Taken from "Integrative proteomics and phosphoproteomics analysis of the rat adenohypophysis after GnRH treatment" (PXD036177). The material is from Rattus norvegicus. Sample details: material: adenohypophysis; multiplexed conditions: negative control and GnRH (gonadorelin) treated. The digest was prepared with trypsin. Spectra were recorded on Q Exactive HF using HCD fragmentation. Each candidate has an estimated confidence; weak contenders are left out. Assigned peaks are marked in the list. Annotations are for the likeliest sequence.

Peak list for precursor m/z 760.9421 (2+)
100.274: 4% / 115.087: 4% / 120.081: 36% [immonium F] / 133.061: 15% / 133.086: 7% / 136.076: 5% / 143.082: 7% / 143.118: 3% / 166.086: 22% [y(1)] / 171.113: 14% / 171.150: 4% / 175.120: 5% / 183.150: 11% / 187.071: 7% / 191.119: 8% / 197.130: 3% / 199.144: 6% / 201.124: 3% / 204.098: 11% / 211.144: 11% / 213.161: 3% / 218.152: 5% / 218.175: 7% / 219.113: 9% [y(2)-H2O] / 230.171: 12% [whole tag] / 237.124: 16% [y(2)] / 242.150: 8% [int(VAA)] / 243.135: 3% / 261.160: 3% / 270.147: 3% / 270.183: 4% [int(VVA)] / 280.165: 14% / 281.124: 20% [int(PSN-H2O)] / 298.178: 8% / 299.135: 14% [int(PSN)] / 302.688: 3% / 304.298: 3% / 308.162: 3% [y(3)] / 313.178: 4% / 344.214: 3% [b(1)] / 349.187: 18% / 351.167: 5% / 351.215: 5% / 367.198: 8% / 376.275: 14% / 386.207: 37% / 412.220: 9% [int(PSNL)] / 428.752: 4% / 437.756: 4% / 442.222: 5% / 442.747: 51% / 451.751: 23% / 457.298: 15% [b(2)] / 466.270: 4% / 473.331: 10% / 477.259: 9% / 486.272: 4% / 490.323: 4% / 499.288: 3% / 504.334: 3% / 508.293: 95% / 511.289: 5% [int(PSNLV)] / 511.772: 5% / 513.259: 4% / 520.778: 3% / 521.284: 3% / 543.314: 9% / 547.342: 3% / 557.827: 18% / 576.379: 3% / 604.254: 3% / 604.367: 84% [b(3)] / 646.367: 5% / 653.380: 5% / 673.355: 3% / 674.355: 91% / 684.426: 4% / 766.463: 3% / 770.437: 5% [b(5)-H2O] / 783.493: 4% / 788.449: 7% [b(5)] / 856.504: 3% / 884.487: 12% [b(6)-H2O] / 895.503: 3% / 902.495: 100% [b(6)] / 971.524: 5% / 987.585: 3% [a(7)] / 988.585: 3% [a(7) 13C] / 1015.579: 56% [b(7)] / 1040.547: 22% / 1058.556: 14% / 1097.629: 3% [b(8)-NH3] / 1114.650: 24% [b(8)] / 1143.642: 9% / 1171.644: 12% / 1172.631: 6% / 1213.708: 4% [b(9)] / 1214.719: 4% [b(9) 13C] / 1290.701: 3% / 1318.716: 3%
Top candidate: [+229.1629]-NLFPSNLVVAAF (confident, 99%)
PTMs: a TMT 6/10/11-plex tag on the N-terminus; Theoretical neutral mass: 1519.8602 Da; Mass error: +6.2 ppm; Cleavages seen: 10 of 11; Species: Rattus norvegicus; Neutral mass: 1519.870 Da; Specificity: one end was not made by the enzyme; Residues whose order the peaks leave open: P4-S5